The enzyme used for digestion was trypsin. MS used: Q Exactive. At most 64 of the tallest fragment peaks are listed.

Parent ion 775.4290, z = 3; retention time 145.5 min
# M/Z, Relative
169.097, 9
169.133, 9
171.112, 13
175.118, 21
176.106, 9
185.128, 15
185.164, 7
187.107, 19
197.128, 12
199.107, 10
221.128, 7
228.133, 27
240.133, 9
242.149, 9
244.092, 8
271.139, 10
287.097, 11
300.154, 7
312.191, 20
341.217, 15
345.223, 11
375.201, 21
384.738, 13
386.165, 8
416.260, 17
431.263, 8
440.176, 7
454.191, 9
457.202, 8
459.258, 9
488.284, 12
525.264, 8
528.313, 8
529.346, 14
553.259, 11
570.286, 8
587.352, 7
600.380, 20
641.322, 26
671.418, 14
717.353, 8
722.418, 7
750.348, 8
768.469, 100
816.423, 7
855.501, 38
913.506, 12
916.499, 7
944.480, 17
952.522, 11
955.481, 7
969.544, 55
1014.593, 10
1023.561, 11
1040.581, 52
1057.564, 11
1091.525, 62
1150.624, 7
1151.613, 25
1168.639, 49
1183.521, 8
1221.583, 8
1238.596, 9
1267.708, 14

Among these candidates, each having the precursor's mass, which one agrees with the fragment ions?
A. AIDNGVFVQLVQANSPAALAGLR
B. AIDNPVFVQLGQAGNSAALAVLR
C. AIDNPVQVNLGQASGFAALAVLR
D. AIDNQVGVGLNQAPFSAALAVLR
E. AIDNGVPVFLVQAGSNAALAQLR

Answer: A
Per candidate, the matched b and y ions number 20 for A, 3 for B, 3 for C, 4 for D and 7 for E.

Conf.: 99%
Assignments: 169.10 = internal-PA | 171.11 = internal-GL | 175.12 = y1 | 185.13 = b2 | 228.13 = internal-VQ | 240.13 = internal-PAA | 242.15 = internal-QL | 271.14 = internal-NGV | 287.10 = internal-DNG | 300.15 = b3 | 341.22 = internal-VQL | 345.22 = y3 | 375.20 = internal-FVQ | 384.74 = y8++ | 386.17 = internal-DNGV | 416.26 = y4 | 454.19 = b5-NH3 | 488.28 = internal-FVQL | 529.35 = y5 | 553.26 = b6-NH3 | 570.29 = b6 | 600.38 = y6 | 671.42 = y7 | 717.35 = b7 | 768.47 = y8 | 816.42 = b8 | 855.50 = y9 | 944.48 = b9 | 952.52 = y10-NH3 | 969.54 = y10 | 1023.56 = y11-NH3 | 1040.58 = y11 | 1057.56 = b10 | 1150.62 = y12-H2O | 1151.61 = y12-NH3 | 1168.64 = y12 | 1267.71 = y13